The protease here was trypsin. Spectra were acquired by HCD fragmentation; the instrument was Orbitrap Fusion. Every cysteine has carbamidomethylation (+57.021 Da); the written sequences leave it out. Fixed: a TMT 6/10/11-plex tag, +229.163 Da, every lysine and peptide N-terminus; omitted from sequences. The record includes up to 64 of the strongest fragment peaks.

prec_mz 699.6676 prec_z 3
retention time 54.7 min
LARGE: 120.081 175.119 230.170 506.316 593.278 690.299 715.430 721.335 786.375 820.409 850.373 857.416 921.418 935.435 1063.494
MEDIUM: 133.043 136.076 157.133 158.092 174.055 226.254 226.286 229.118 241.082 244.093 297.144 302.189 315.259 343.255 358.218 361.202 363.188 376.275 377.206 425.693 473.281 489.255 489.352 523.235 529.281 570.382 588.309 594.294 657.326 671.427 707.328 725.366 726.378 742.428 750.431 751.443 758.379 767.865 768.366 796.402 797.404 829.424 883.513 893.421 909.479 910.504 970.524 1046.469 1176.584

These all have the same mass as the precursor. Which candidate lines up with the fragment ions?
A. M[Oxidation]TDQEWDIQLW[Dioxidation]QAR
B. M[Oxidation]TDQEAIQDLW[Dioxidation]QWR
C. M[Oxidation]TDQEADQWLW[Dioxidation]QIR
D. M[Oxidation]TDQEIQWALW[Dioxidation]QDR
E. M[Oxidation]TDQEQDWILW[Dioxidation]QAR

It is B, M[Oxidation]TDQEAIQDLW[Dioxidation]QWR.

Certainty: 0.90
Peak labels: 158.092 is y1-NH3; 175.119 is y1; 230.170 is intact tag; 361.202 is y2; 377.206 is b1; 489.255 is y3; 529.281 is b3-CH4SO; 593.278 is b3; 690.299 is y4-NH3; 707.328 is y4; 721.335 is b4; 820.409 is y5; 850.373 is b5; 857.416 is b6-CH4SO; 893.421 is a6; 921.418 is b6; 935.435 is y6; 1046.469 is y7-NH3; 1063.494 is y7; 1176.584 is y8